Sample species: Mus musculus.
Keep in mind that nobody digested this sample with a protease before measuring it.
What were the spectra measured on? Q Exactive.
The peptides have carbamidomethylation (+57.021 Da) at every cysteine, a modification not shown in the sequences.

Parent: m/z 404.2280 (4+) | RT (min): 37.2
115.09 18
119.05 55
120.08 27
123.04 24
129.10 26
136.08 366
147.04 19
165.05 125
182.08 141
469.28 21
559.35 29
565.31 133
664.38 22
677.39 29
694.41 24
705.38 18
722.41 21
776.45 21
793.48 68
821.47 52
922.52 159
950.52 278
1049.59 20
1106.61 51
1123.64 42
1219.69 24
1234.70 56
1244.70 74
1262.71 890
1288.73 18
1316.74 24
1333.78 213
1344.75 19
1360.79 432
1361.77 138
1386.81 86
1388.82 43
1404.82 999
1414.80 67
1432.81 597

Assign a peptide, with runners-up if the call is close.
VFRRYVEVGRVAY [confident]

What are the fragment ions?
1404.82 [a(12)], 1262.71 [b(10)], 1432.81 [b(12)], 136.08 [Y immonium], 950.52 [b(7)], 1333.78 [a(11)], 922.52 [a(7)], 182.08 [y(1)], 1361.77 [b(11)], 565.31 [y(5)], 1244.70 [b(10)-18], 793.48 [a(6)], 1414.80 [b(12)-18], 821.47 [b(6)], 1106.61 [b(9)], 559.35 [b(4)], 120.08 [F immonium], 694.41 [a(5)], 664.38 [y(6)], 722.41 [b(5)], 1049.59 [b(8)], 1344.75 [b(11)-17], 705.38 [b(5)-17]

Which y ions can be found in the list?
y1, y5 and y6.

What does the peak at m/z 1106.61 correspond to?
The ion b(9) accounts for m/z 1106.61: the first 9 residues (VFRRYVEVG), charge 1+.